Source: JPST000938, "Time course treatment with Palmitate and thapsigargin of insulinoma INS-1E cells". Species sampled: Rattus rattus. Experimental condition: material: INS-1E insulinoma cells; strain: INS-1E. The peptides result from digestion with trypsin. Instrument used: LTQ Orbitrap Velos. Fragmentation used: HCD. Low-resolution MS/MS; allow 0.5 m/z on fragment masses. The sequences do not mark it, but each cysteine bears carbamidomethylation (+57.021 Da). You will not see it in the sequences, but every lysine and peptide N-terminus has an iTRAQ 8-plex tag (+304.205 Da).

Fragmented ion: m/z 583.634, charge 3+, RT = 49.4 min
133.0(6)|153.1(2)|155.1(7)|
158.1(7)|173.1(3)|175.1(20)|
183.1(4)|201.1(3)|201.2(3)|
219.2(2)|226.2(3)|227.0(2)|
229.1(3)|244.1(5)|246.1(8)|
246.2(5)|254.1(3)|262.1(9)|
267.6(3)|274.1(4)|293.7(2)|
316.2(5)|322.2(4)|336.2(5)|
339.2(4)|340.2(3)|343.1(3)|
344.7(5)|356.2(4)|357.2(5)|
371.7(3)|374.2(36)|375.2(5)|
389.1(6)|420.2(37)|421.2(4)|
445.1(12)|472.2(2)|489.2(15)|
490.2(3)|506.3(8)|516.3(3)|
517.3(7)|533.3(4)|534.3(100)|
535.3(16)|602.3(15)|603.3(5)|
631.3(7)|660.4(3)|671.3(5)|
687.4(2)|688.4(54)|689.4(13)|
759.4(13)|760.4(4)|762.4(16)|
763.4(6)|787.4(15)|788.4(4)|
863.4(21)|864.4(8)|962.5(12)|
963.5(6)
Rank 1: NPATGMIAGGDADVR
Estimated probability: 0.45
Measured neutral mass: 1747.880 Da
Ion assignments:
158.1	y1-17
175.1	y1
274.1	y2
389.1	y3
516.3	b2
688.4	b4